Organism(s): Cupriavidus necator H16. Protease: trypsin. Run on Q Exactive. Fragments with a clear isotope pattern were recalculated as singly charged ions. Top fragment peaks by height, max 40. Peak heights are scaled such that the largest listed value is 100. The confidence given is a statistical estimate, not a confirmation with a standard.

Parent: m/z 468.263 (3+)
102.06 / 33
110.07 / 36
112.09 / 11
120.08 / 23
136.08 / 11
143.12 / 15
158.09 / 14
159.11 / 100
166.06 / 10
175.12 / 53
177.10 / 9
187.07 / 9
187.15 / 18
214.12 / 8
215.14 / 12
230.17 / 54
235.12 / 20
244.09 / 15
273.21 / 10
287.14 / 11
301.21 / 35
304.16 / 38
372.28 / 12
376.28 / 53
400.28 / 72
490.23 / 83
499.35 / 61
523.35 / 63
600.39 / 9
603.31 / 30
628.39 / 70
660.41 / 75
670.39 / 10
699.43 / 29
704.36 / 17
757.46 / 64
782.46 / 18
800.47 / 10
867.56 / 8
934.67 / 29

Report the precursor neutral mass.
Neutral mass = 3 × (m/z − 1.00728) = 1401.767 Da.

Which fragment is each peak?
y1 (175.12) | y2 (304.16) | y4 (490.23) | y5 (603.31) | y6 (704.36) | b1 (301.21) | b2 (400.28) | b3 (499.35) | b4 (628.39) | b5 (699.43) | b6 (800.47) | y1-NH3 (158.09) | y2-NH3 (287.14) | b6-H2O (782.46) | a1 (273.21) | a2 (372.28) | a4 (600.39) | internal GE (187.07) | internal TL-CO (187.15) | internal TL (215.14) | imm(E) (102.06) | imm(R-NH3) (112.09) | cleaved tag (230.17)

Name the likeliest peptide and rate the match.
[TMT6plex]-AVVEATLGEER, secure, 99%

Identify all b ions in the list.
b1, b2, b3, b4, b5 and b6.